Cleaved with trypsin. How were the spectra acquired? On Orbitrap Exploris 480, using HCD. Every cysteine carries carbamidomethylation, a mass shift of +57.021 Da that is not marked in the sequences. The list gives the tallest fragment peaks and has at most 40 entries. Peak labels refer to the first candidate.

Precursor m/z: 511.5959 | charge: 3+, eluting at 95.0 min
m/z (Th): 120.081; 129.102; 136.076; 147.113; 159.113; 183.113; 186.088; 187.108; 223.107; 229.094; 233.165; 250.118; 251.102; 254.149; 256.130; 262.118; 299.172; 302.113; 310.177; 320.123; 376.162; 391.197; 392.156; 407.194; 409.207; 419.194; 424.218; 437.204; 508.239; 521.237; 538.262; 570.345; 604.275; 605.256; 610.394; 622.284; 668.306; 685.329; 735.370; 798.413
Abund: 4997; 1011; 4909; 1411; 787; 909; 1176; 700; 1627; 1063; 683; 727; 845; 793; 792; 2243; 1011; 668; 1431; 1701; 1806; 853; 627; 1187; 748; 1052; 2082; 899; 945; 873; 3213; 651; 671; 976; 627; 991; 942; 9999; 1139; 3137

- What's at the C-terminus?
  K, that is, lysine.

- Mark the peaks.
  y1 +K 147.113 | y2 +Y 310.177 | y3 +N 424.218 | y4 +N 538.262 | y5 +F 685.329 | y6 +L 798.413 | b2 +YS 251.102 | b4 +SV 437.204 | b5 +A 508.239 | b6 +N 622.284 | b7 +L 735.370 | y1-H2O 129.102 | y3-NH3 407.194 | y4-NH3 521.237 | y5-NH3 668.306 | y6-NH3++ 391.197 | b3-H2O 320.123 | b4-H2O 419.194 | b6-H2O 604.275 | b6-NH3 605.256 | a2 223.107 | a4 409.207 | int(SV-CO) 159.113 | int(AN) 186.088 | int(SV) 187.108 | int(NN) 229.094 | int(FN) 262.118 | int(ANL) 299.172 | int(FNN) 376.162 | int(NNY) 392.156 | immonium F 120.081 | immonium Y 136.076

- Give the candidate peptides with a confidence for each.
  YSSVANLLFNNYK
P(correct): 0.99

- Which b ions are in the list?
  b2, b4, b5, b6 and b7.